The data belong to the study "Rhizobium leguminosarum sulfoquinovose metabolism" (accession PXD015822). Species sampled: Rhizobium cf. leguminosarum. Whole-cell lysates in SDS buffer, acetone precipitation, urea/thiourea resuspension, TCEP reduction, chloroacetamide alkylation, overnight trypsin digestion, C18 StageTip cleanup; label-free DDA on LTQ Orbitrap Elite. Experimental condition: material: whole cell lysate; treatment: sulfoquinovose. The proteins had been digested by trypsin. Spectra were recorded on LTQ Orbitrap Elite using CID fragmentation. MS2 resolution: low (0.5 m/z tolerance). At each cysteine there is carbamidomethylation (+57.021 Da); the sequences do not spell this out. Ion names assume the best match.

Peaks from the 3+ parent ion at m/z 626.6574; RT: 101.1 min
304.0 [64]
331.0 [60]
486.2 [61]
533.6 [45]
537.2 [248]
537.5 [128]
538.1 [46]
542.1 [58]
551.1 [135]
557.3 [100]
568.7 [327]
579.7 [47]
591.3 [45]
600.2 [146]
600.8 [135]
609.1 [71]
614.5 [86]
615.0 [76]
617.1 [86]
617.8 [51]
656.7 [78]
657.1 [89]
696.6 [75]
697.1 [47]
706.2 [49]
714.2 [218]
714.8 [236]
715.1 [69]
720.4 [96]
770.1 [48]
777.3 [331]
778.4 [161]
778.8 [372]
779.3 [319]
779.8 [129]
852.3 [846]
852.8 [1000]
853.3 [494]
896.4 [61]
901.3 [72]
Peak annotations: 852.8: y15^2 | 778.8: y14^2 | 777.3: y7 | 568.7: y15^3 | 714.8: y13^2 | 778.4: y7 isotope | 600.2: y11^2 | 551.1: b10^2 | 557.3: y5 | 720.4: y6 | 657.1: y12^2 | 696.6: b13^2 | 304.0: b3-H2O | 486.2: y4 | 579.7: b11^2
Shortlist:
1. SSFEDLGHDLGYALLLK (confidence 0.99)
Modified residues: none
Monoisotopic mass: 1876.9571 Da
Precursor mass error: -3.6 ppm
Explained intensity: 48%
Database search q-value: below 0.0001
Measured neutral mass: 1876.950 Da